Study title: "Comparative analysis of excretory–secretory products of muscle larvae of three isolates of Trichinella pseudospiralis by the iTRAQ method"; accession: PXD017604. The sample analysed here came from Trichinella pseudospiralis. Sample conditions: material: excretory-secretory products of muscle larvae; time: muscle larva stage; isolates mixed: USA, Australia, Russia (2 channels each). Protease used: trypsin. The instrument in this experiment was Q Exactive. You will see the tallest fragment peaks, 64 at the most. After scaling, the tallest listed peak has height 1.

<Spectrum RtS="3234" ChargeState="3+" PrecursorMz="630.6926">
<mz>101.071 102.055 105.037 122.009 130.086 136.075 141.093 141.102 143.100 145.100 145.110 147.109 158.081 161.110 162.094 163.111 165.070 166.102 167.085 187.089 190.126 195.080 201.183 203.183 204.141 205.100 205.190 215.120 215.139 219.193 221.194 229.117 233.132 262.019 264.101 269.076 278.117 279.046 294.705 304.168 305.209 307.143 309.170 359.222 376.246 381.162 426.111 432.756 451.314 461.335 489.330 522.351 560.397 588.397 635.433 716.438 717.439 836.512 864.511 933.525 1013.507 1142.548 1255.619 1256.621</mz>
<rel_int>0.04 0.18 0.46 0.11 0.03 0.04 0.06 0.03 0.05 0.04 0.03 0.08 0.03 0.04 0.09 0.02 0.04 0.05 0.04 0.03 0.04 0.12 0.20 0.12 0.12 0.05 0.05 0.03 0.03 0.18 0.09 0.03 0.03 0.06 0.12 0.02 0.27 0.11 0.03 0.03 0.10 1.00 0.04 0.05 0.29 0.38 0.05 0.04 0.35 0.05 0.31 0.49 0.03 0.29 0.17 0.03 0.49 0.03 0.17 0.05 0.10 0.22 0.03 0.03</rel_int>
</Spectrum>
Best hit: [iTRAQ8plex]-ALVEFC[Methylthio]ELLAK[iTRAQ8plex] [firm, 99%]
Chemical formula: C72[13C]14H144N18[15N]2O22S2; Matched intensity: 42%; Cleavages seen: 10 of 10; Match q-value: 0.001; Protein match: Cytosol aminopeptidase (lap3, A0A0V0XIQ8); Neutral mass: 1889.056 Da; Order not fixed by the main ion series: none
Annotated peaks: b4 = 717.439, y2 = 522.351, y1 = 451.314, b2 = 489.330, b3 = 588.397, b1 = 376.246, b7 = 1142.548, imm E = 102.055, b5 = 864.511, y3 = 635.433, b6 = 1013.507, intact tag = 305.209, a2 = 461.335, internal-EFC[Methylthio] = 426.111, a5 = 836.512, a3 = 560.397, b8 M+1 = 1256.621, b8 = 1255.619